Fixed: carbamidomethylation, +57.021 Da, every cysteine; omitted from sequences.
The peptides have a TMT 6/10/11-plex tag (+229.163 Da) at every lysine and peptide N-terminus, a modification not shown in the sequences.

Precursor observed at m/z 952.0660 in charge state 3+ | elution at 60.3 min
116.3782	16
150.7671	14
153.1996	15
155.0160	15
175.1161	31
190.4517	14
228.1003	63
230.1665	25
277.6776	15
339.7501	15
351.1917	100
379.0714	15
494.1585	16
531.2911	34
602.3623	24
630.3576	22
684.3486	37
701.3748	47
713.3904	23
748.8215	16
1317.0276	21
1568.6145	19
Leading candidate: EATVM(ox)CEQCDVFYCDPCRLR
Confidence: tentative, 60%
Lower-ranked matches: other - tentative, 40%
Neutral mass: 2853.176 Da
Matched peaks:
m/z 175.1161: y1
m/z 701.3748: y5
m/z 351.1917: y5 2+
m/z 531.2911: b3
m/z 630.3576: b4
m/z 684.3486: y5-NH3
m/z 713.3904: b5-CH4SO
m/z 602.3623: a4
m/z 230.1665: cleaved tag

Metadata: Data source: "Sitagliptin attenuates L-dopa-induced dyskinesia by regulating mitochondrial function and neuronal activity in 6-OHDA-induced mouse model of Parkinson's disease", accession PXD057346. The sample derives from Mus musculus. Recorded for this sample: run type: fraction series; material: striatum; mixed conditions: vehicle + L-dopa and sitagliptin + L-dopa; fraction: fraction 07. Digestion of the proteins employed trypsin. The spectra come from Orbitrap Exploris 240, and fragmentation was by HCD.